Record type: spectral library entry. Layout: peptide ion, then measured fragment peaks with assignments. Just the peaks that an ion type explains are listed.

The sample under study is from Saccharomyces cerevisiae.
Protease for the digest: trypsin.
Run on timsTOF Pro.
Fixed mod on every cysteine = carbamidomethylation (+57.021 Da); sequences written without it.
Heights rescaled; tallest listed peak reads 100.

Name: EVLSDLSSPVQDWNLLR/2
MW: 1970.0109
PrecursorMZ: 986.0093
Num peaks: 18
201.121 5 a2
229.118 5 b2
316.149 2 int LSD
429.233 8 b4
515.325 12 y4
526.245 10 b5-H2O
544.260 27 b5
649.325 3 y11-NH3++
657.338 19 b6
701.409 10 y5
744.375 19 b7
803.414 3 a8
806.906 4 y14-NH3++
813.398 20 b8-H2O
831.406 13 b8
1140.613 10 y9
1742.900 21 y15
1971.018 100 p
P(correct): 0.99

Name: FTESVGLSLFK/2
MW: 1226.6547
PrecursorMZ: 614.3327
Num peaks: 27
221.128 5 a2
249.122 10 b2
294.178 11 y2
300.118 4 int TES-H2O
318.127 3 int TES
350.168 3 a3
360.153 27 b3-H2O
371.226 5 int GLSL
378.166 2 b3
407.264 4 y3
417.198 2 int TESV
447.184 10 b4-H2O
465.197 12 b4
494.295 15 y4
531.794 4 y10-H2O++
540.797 6 y10++
546.253 4 b5-H2O
564.260 3 b5
607.377 12 y5
664.402 100 y6
716.353 10 b7-H2O
763.466 17 y7
850.499 64 y8
961.526 9 y9-H2O
979.541 55 y9
1080.602 4 y10
1227.664 22 p
P(correct): 0.99